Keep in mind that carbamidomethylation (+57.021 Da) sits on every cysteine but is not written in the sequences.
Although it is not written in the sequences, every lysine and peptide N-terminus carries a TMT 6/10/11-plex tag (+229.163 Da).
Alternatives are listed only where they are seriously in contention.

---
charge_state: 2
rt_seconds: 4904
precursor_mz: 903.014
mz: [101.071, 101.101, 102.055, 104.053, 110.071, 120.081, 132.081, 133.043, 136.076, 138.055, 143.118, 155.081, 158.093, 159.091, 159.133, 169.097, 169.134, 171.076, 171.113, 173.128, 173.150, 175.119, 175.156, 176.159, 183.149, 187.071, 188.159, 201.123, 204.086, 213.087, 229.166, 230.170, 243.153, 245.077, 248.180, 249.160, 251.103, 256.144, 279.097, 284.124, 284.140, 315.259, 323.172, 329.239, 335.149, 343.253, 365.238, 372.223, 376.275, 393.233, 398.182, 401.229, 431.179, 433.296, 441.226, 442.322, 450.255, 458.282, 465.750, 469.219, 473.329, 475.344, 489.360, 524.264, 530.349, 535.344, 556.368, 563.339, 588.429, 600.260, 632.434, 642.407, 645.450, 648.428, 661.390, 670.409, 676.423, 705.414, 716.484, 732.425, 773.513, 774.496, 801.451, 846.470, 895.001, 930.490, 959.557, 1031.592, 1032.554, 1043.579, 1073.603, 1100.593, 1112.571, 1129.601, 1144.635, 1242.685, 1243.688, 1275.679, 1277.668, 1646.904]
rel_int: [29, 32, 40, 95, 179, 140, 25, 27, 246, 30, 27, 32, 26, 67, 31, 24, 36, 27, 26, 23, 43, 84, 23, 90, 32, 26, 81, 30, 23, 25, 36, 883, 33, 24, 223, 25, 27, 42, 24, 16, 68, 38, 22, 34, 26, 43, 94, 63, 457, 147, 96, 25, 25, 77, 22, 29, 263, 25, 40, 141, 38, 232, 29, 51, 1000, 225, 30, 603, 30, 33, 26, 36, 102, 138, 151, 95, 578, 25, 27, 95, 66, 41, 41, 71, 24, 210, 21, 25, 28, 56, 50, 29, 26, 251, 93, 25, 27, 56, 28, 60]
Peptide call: YGLLPWNAMPGK
Estimated confidence: secure, 99%
Close rivals: none
PTMs: only the fixed ones
Chemical formula: C80[13C]8H135N17[15N]2O19S
Share of listed intensity explained: 66%
Cleavages seen: 11 of 11
Protein match: Proteolipid protein 1b (PLP1, A0A669CFJ2)
Location: 187-198
Taxon: Oreochromis niloticus
Precursor neutral mass: 1804.013 Da
Specificity: one end was not made by the enzyme
Peak assignments: y3 at 530.349; intact tag at 230.170; b3 at 563.339; b4 at 676.423; y1 at 376.275; b2 at 450.255; y8 at 1129.601; Y immonium at 136.076; a3 at 535.344; y4 at 661.390; b1 at 393.233; internal PWNA at 469.219; a4 at 648.428; internal PWN at 398.182; y5 at 732.425; M immonium at 104.053; a1 at 365.238; b8 at 1144.635; y2 at 433.296; y6 at 846.470; internal PW at 284.140; W immonium at 159.091; b9 at 1275.679; b7 at 1073.603; internal PW-CO at 256.144; internal PWNAM at 600.260; internal PG at 155.081; y7 at 1032.554; y9+i at 1243.688; internal GL-CO at 143.118; internal GL at 171.113; y8-NH3 at 1112.571; y9 at 1242.685; b6 at 959.557

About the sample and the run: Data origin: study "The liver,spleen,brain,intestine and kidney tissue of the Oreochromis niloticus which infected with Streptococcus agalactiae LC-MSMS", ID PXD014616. Organism of origin: Oreochromis niloticus niloticus. Conditions of this sample: fraction: 10. The protein sample was treated with trypsin for digestion. Run on Q Exactive, fragmented with HCD.